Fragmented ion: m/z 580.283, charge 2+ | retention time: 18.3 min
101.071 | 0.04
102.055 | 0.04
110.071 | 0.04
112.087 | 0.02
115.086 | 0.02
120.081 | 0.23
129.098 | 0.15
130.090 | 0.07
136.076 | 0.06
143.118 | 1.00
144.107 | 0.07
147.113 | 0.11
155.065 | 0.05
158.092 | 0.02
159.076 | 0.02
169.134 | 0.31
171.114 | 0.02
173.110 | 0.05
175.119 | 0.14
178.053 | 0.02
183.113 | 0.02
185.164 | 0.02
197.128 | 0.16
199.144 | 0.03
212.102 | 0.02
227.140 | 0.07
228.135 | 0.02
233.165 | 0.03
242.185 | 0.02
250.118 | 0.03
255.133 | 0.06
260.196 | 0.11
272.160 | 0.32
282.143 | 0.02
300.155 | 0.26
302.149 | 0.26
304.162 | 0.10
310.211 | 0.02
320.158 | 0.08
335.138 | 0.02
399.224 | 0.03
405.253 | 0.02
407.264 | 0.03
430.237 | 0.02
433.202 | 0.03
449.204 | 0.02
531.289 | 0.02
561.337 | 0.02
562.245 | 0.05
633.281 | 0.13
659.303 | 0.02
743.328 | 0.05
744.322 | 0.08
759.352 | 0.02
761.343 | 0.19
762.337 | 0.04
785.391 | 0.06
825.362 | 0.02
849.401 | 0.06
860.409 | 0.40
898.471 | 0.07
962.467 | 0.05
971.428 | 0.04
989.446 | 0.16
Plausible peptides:
- (+57.02)-LEVQAEEER | moderate
Precursor neutral mass: 1158.551 Da
Annotation:
143.12: a1
860.41: y7
272.16: a2
300.16: b2
761.34: y6
989.45: y8
175.12: y1
633.28: y5
304.16: y2
744.32: y6-NH3
743.33: y6-H2O
562.25: y4
101.07: Q immonium
971.43: y8-H2O
102.06: E immonium
433.20: y3
399.22: b3
228.14: int(VQ)
112.09: R-NH3 immonium
158.09: y1-NH3
282.14: b2-H2O
171.11: b1

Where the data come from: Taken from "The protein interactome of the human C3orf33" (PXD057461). The specimen is from Homo sapiens. RIPA/IP buffer lysis, anti-Flag M2 magnetic bead pull-down, 3xFlag peptide elution, reduction, alkylation, trypsin digestion, C18 desalting; LC-MS/MS on Q Exactive. Conditions of this sample: strain: U2OS; material: cells; genotype: stable expression of 3xFlag-tagged C3orf33; treatment: anti-Flag affinity purification; medium: DMEM high glucose with 10% FBS; extract: anti-Flag bead eluate (3xFlag peptide competition). Proteins were proteolysed with trypsin. Acquisition was done on Q Exactive.